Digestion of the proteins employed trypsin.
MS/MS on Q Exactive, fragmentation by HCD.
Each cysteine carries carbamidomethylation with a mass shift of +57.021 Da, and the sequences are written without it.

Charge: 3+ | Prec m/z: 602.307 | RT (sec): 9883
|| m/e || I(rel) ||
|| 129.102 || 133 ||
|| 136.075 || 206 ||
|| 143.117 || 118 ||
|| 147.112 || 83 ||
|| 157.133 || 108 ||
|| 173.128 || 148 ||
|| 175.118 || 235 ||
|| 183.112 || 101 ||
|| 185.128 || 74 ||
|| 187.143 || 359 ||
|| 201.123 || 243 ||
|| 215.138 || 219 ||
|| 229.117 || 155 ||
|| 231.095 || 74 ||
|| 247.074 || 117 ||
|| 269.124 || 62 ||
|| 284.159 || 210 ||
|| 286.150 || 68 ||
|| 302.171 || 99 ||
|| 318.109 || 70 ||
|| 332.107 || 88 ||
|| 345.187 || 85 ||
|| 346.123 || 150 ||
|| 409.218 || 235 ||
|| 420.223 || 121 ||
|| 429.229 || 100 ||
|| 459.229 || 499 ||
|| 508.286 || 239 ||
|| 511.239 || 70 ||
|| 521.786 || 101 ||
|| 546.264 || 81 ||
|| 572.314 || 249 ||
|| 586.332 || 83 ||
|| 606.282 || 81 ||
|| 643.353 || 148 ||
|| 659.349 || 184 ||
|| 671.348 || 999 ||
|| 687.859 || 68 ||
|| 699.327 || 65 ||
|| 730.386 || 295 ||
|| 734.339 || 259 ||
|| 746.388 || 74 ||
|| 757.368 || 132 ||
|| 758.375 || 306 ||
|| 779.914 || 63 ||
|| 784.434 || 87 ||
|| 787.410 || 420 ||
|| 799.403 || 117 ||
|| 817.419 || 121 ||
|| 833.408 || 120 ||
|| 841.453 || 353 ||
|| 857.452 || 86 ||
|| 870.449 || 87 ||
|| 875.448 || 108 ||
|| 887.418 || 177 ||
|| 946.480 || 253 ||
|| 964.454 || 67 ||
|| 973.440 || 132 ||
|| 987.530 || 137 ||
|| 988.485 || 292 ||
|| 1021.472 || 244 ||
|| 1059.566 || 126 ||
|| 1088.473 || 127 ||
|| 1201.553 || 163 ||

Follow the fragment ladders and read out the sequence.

The 3+ precursor ion, m/z 602.307, has neutral mass 1803.899 Da.

In the y series, reading runs from the C-terminus and begins at water plus a proton (19.018):
y1 175.118: +156.100 = R
y3 409.218: +234.100 = a mass that would fit A + Y, or F + S, or H + P
y4 508.286: +99.068 = V
y5 671.348: +163.062 = Y
y6 784.434: +113.086 = L/I
y7 841.453: +57.019 = G
y8 988.485: +147.032 = M(+15.99)
Between the last y ion and the whole peptide (MH+): 816.42 = a gap that this step does not resolve

b series, N-terminal end first, starting from the mass of a proton (1.007):
b2 286.150: +285.143 = a mass that would fit E + R, or V + W
b4 546.264: +260.114 = a mass that would fit L/I + M(+15.99), or P + Y
b5 659.349: +113.085 = L/I
b6 730.386: +71.037 = A
b7 817.419: +87.033 = S
b8 964.454: +147.035 = M(+15.99)
b9 1021.472: +57.018 = G

Sequence with mass gaps: <285.143><260.114>LASM(ox)GLYV<234.100>R. Any L could be I.

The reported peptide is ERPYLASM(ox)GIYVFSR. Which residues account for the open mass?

285.143 Da is ER, whose residues add up to 285.144.
260.114 Da is PY, whose residues add up to 260.116.
234.100 Da is FS, whose residues add up to 234.100.
Calculated mass 1803.898 Da; observed 1803.899 Da.

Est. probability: 0.99
Explained peaks:
136.075	immonium Y
175.118	y1
269.124	b2-NH3
286.150	b2
409.218	y3
508.286	y4
511.239	b9++
546.264	b4
659.349	b5
671.348	y5
730.386	b6
784.434	y6
799.403	b7-H2O
817.419	b7
841.453	y7
964.454	b8
988.485	y8
1021.472	b9